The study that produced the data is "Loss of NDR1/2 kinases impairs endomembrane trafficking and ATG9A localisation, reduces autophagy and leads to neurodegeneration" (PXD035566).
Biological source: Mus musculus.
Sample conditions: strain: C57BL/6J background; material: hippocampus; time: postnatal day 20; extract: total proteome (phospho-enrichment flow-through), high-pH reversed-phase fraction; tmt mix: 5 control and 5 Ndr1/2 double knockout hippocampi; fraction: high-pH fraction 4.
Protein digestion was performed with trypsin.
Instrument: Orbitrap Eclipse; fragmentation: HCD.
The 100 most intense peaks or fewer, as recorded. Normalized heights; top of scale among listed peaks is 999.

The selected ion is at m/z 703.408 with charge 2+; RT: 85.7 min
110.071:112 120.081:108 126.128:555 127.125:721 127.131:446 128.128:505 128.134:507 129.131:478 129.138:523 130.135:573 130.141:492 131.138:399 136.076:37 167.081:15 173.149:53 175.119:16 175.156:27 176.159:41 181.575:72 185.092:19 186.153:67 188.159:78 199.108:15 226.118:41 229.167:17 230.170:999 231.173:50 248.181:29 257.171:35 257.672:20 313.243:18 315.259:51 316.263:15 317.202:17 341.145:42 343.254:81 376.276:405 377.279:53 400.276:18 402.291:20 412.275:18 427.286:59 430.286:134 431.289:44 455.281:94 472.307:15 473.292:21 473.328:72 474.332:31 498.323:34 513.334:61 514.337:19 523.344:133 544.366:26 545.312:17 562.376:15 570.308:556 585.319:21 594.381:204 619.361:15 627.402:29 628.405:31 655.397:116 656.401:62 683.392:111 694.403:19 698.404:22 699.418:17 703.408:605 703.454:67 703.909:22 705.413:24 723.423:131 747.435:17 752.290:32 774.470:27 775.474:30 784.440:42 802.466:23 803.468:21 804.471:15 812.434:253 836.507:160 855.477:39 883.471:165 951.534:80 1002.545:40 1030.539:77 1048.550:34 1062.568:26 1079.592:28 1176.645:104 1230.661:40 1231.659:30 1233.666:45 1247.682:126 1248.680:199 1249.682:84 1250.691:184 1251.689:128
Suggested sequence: [TMT6plex]-PQDIEAFK[TMT6plex] (prob. 0.99)
Elemental formula: C59[13C]8H106N12[15N]2O18
Backbone bonds with an ion: 7 of 7
Source protein: Dihydrolipoyllysine-residue acetyltransferase component of pyruvate dehydrogenase complex, mitochondrial (Dlat, Q8BMF4)
Location: 169-176
Species: Mus musculus
Measured neutral mass: 1404.801 Da
Order not fixed by the main ion series: none
Labelled peaks:
230.170  cleaved tag
127.125  reporter
703.408  p++
130.135  reporter
570.308  b3
126.128  reporter
129.138  reporter
128.134  reporter
128.128  reporter
130.141  reporter
129.131  reporter
127.131  reporter
376.276  y1
131.138  reporter
812.434  b5
594.381  y3
883.471  b6
836.507  y5
523.344  y2
723.423  y4
655.397  a4
683.392  b4
120.081  immonium F
455.281  b2
951.534  y6
1030.539  b7
656.401  a4 iso1
427.286  a2
377.279  y1 iso1
231.173  cleaved tag iso1
784.440  a5
1002.545  a7
855.477  a6
1079.592  y7
1062.568  y7-NH3
705.413  y4-H2O
703.909  p++ iso1
694.403  p-H2O++